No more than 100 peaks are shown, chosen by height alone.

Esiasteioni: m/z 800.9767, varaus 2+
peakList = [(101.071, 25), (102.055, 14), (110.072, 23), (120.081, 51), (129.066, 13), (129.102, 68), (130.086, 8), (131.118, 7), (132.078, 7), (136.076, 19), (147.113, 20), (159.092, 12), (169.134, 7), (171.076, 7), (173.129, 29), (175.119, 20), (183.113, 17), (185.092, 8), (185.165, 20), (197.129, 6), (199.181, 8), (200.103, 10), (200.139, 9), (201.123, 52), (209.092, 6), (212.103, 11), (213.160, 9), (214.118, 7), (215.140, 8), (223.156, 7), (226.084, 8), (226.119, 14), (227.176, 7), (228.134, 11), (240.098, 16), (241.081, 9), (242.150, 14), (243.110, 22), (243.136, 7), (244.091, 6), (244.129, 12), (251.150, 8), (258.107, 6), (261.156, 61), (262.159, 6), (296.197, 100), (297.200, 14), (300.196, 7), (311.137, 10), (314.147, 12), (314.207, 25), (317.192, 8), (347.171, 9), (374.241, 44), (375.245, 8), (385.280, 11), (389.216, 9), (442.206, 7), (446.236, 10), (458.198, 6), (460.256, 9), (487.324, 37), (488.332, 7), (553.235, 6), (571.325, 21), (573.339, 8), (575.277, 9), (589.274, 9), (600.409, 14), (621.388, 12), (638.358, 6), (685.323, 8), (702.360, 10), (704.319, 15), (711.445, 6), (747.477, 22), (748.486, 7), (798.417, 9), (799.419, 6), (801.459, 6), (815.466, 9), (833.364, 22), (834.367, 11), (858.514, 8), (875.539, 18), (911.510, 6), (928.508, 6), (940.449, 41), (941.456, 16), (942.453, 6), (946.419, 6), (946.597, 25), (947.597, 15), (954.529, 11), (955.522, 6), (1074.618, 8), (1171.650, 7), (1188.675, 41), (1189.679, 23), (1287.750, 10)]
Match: LSLVNQAQFLLLNK
Probability correct: 99%
Molecular formula: C74H125N19O20
Calculated monoisotopic mass: 1599.9348 Da
Share of listed intensity explained: 59%
Backbone bonds with an ion: 10 of 13
Protein: Molybdenum cofactor sulfurase (mal, Q9VRA2)
Location: 653-666
Species: Drosophila melanogaster
Precursor neutral mass: 1599.939 Da
Order not fixed by the main ion series: L1-S2, N5-A7
Annotation:
101.07	immonium Q
120.08	immonium F
129.10	y(1)-H2O
130.09	y(1)-NH3
147.11	y(1)
173.13	a(2)
183.11	b(2)-H2O
185.17	internal LV-CO
199.18	internal LL-CO
200.10	internal QA
200.14	internal LN-CO
201.12	b(2)
213.16	internal LV
214.12	internal VN
227.18	internal LL
228.13	internal LN
243.11	internal NQ
244.13	y(2)-NH3
261.16	y(2)
262.16	y(2) isotope
296.20	b(3)-H2O
297.20	b(3)-H2O isotope
314.15	internal NQA
314.21	b(3)
347.17	internal AQF
374.24	y(3)
375.25	y(3) isotope
389.22	internal QFL
442.21	internal NQAQ
460.26	internal AQFL
487.32	y(4)
488.33	y(4) isotope
600.41	y(5)
638.36	b(6)-NH3
747.48	y(6)
748.49	y(6) isotope
858.51	y(7)-NH3
875.54	y(7)
1171.65	y(10)-NH3
1188.68	y(10)
1189.68	y(10) isotope
1287.75	y(11)
Probable co-eluting peptide: KLELNIQDLEEQLEEEEAAR [z=3] - y(1) 175.12, y(3) 317.19, y(4) 446.24, y(5) 575.28, y(6) 704.32, b(6) 711.45, y(7) 833.36, b(8) 954.53

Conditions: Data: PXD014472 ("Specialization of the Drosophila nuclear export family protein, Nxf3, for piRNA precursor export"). Sample: Drosophila melanogaster. Proteolysis: trypsin. Mass spectrometer: Q Exactive HF. Fragmentation method: HCD.